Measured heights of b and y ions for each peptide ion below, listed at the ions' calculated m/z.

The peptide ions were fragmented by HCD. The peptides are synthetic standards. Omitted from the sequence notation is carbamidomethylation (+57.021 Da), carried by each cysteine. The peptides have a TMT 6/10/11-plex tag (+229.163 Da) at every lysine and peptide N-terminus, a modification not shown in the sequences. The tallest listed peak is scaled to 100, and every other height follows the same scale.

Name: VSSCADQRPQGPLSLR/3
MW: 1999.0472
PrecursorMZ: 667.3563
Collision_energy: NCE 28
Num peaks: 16
175.119 6 y_1
329.239 3 b_1
434.256 2 y_8(2+)
567.282 5 b_8(2+)
576.336 100 y_10(2+)
642.393 1 y_6
663.333 1 b_4
679.838 1 b_10(2+)
708.349 2 b_11(2+)
734.370 1 b_5
813.417 2 b_13(2+)
836.415 3 y_15(2+)
849.397 25 b_6
856.933 2 b_14(2+)
867.505 4 y_8
913.475 2 b_15(2+)

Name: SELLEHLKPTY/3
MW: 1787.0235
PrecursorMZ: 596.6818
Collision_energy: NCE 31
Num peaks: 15
283.129 9 y_2
380.182 35 y_3
446.245 6 b_2
469.761 59 b_6(2+)
494.295 9 y_6(2+)
526.303 18 b_7(2+)
559.329 21 b_3
672.413 24 b_4
704.932 100 b_8(2+)
737.440 59 y_4
801.456 74 b_5
850.524 26 y_5
938.514 9 b_6
987.582 6 y_6
1051.599 6 b_7

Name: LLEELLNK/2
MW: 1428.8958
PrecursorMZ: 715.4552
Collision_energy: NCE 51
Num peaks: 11
343.254 100 b_1
376.276 22 y_1
456.338 43 b_2
490.319 18 y_2
585.381 64 b_3
603.403 9 y_3
714.424 58 b_4
716.487 3 y_4
827.508 9 b_5
845.529 1 y_5
940.592 1 b_6

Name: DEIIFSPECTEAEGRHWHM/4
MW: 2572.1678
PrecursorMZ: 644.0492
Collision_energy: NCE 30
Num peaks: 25
150.058 3 y_1
287.117 24 y_2
345.197 15 b_1
412.193 2 y_6(2+)
473.197 5 y_3
474.240 37 b_2
512.232 3 y_8(2+)
547.230 53 y_13(3+)
576.240 10 y_14(3+)
576.754 2 y_9(2+)
587.324 100 b_3
610.255 2 y_4
627.278 4 y_10(2+)
700.408 97 b_4
707.293 26 y_11(2+)
771.814 15 y_12(2+)
820.341 74 y_13(2+)
823.378 6 y_6
847.476 21 b_5
863.857 35 y_14(2+)
934.508 12 b_6
937.391 19 y_15(2+)
1023.458 4 y_8
1152.500 3 y_9
1253.548 2 y_10

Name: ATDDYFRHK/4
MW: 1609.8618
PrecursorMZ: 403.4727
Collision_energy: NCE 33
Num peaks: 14
257.171 6 y_2(2+)
272.840 3 y_4(3+)
301.207 27 b_1
327.194 7 y_5(3+)
335.222 10 y_3(2+)
376.276 50 y_1
402.255 22 b_2
408.756 100 y_4(2+)
490.287 52 y_5(2+)
513.335 10 y_2
517.282 32 b_3
547.801 23 y_6(2+)
605.314 13 y_7(2+)
632.309 34 b_4

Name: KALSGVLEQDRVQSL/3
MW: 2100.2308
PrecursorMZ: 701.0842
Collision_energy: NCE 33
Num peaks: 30
132.102 7 y_1
219.134 19 y_2
294.218 18 b_1(2+)
329.736 31 b_2(2+)
347.193 5 y_3
386.278 65 b_3(2+)
429.794 32 b_4(2+)
458.305 70 b_5(2+)
507.839 100 b_6(2+)
564.381 74 b_7(2+)
587.428 7 b_1
602.362 38 y_5
628.903 60 b_8(2+)
658.465 4 b_2
692.932 21 b_9(2+)
717.389 11 y_6
750.445 45 b_10(2+)
771.549 6 b_3
845.448 25 y_7
858.581 2 b_4
878.030 5 b_12(2+)
915.603 8 b_5
942.059 11 b_13(2+)
974.490 40 y_8
1014.671 6 b_6
1087.574 26 y_9
1127.755 4 b_7
1186.643 4 y_10
1243.664 11 y_11
1330.696 13 y_12

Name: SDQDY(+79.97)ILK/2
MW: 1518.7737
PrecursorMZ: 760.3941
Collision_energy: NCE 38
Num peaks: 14
317.202 24 b_1
376.276 95 y_1
432.229 100 b_2
489.360 51 y_2
560.288 19 b_3
602.444 15 y_3
675.315 84 b_4
845.474 30 y_4
918.344 39 b_5
960.500 12 y_5
1031.428 28 b_6
1088.559 5 y_6
1144.512 21 b_7
1203.586 6 y_7

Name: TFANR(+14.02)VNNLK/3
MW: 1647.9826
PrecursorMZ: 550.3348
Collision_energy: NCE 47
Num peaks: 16
331.218 58 b_1
376.276 100 y_1
417.245 6 b_5(2+)
478.286 66 b_2
489.360 34 y_2
493.819 1 y_6(2+)
523.801 5 b_7(2+)
549.323 56 b_3
550.841 1 y_7(2+)
580.822 7 b_8(2+)
603.403 21 y_3
659.893 3 y_9(2+)
663.366 34 b_4
717.446 32 y_4
816.514 11 y_5
1160.637 2 b_8

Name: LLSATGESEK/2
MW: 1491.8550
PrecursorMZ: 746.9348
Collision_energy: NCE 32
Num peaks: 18
343.254 100 b_1
376.276 68 y_1
456.338 49 b_2
505.318 19 y_2
543.370 35 b_3
592.350 33 y_3
614.407 26 b_4
715.455 20 b_5
721.393 8 y_4
772.477 8 b_6
778.414 32 y_5
879.462 34 y_6
901.519 24 b_7
950.499 26 y_7
988.551 11 b_8
1037.531 55 y_8
1117.594 24 b_9
1150.615 61 y_9

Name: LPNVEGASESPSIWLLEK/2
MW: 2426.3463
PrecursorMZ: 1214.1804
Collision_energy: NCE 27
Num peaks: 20
343.254 100 b_1
376.276 39 y_1
440.307 2 b_2
505.318 21 y_2
554.350 6 b_3
618.402 23 y_3
653.418 20 b_4
731.486 15 y_4
782.461 28 b_5
839.482 4 b_6
910.520 14 b_7
917.566 19 y_5
997.552 5 b_8
1030.650 2 y_6
1043.057 28 y_17(2+)
1126.594 17 b_9
1301.767 11 y_9
1510.795 2 b_13
1517.841 4 y_11
1645.900 5 y_13

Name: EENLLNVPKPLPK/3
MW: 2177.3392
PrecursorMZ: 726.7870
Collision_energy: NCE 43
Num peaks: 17
359.213 16 b_1
376.276 13 y_1
473.328 100 y_2
488.255 14 b_2
520.865 2 y_5(2+)
569.392 14 y_6(2+)
586.413 4 y_3
602.298 36 b_3
618.926 2 y_7(2+)
683.465 27 y_4
715.382 33 b_4
748.448 5 b_9(2+)
828.466 18 b_5
942.509 26 b_6
1040.723 2 y_5
1041.578 9 b_7
1137.776 4 y_6

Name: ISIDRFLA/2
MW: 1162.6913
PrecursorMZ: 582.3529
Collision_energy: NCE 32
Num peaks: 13
203.139 21 y_2
343.254 44 b_1
350.207 3 y_3
407.753 100 b_5(2+)
430.286 14 b_2
481.287 35 b_6(2+)
506.309 83 y_4
537.829 81 b_7(2+)
543.370 27 b_3
621.336 6 y_5
658.397 76 b_4
734.420 9 y_6
821.452 65 y_7